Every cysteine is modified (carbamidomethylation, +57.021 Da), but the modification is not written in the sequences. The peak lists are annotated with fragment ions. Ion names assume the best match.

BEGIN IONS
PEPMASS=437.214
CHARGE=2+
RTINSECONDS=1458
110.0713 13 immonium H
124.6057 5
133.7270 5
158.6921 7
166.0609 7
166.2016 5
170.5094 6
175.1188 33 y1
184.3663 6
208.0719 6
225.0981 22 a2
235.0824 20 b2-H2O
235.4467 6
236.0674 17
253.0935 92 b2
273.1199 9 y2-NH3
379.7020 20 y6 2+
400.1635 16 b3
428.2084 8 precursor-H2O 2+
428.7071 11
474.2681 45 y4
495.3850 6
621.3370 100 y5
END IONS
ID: DHFALDR
ID confidence: good, 95%
Bonds covered: 4 of 6 | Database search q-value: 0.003

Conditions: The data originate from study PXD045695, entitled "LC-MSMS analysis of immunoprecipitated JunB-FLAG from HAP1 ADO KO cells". Source species: Homo sapiens. Conditions of this sample: strain: HAP1; material: cells; genotype: ADO knockout, transfected with JUNB-FLAG plasmid; health: chronic myelogenous leukemia derived cell line; treatment: non-targeting control siRNA; dose: 25 nM siRNA; medium: IMDM; extract: JUNB-FLAG immunoprecipitation (Flag-Trap), Arg-C digest. The spectra come from Orbitrap Eclipse, and fragmentation was by HCD.